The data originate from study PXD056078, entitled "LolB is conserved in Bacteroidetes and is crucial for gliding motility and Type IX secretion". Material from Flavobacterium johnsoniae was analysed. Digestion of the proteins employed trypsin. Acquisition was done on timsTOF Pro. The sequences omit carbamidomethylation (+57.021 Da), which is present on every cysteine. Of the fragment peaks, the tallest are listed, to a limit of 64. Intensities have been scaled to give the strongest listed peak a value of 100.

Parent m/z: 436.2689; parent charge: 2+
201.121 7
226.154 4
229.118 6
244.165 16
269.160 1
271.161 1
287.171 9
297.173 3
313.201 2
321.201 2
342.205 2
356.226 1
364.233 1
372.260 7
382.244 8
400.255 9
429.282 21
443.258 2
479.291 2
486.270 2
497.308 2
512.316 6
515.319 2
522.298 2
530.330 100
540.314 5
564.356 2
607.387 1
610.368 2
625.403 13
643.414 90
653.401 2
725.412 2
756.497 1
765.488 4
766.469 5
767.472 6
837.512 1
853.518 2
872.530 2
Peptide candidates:
1) DLLTGKPK | 0.99
Molecular formula: C39H70N10O12 | Precursor error: +6.6 ppm | Bond coverage: 7 of 7 | From protein: Cell shape-determining protein MreB (mreB, A0A1B2TXW2) | Position in protein: 237-244 | Stretches of unproven order: none
Assigned peaks: 201.121 (a2), 226.154 (y2-H2O), 229.118 (b2), 244.165 (y2), 269.160 (internal-TGK-H2O), 287.171 (internal-TGK), 342.205 (b3), 372.260 (y3), 400.255 (internal-LTGK), 429.282 (y4), 512.316 (y5-H2O), 530.330 (y5), 625.403 (y6-H2O), 643.414 (y6), 725.412 (b7), 756.497 (y7)